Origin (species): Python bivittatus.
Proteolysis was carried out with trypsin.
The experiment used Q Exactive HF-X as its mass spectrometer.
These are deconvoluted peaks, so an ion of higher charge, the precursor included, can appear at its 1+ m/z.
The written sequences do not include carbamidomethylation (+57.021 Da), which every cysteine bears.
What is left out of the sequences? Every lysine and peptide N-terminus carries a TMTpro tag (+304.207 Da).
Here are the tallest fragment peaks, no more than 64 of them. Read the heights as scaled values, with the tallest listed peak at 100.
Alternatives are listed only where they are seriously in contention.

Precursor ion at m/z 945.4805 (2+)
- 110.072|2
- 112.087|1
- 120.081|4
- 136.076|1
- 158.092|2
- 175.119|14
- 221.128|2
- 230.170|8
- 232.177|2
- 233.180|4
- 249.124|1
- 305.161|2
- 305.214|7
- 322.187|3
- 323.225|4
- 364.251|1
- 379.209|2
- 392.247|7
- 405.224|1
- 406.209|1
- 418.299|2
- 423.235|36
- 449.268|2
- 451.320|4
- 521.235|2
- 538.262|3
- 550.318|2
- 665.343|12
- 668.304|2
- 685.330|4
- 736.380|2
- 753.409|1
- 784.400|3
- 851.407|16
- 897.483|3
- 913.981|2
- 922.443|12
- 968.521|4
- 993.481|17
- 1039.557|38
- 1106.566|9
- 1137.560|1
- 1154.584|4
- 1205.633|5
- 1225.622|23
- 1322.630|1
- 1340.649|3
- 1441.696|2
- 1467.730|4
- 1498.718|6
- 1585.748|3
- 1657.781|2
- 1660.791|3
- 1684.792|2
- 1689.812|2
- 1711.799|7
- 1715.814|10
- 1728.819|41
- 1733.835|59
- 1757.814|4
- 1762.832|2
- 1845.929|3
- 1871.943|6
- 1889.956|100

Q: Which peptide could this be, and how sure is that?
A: SGTDADAALVFDTFR - secure, 99%

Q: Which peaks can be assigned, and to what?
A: immonium R-NH3 (112.09), immonium F (120.08), y(1)-NH3 (158.09), y(1) (175.12), int(TF-CO) (221.13), int(TF) (249.12), y(2)-NH3 (305.16), whole tag (305.21), y(2) (322.19), a(1) (364.25), b(1) (392.25), y(3)-H2O (405.22), y(3)-NH3 (406.21), y(3) (423.24), b(2) (449.27), y(4)-NH3 (521.24), y(4) (538.26), b(3) (550.32), b(4) (665.34), y(5)-NH3 (668.30), y(5) (685.33), b(5) (736.38), y(6) (784.40), b(6) (851.41), y(7) (897.48), b(7) (922.44), y(8) (968.52), b(8) (993.48), y(9) (1039.56), b(9) (1106.57), y(10)-NH3 (1137.56), y(10) (1154.58), b(10) (1205.63), y(11) (1225.62), y(12)-H2O (1322.63), y(12) (1340.65), y(13) (1441.70), b(12) (1467.73), y(14) (1498.72), precursor (1889.96)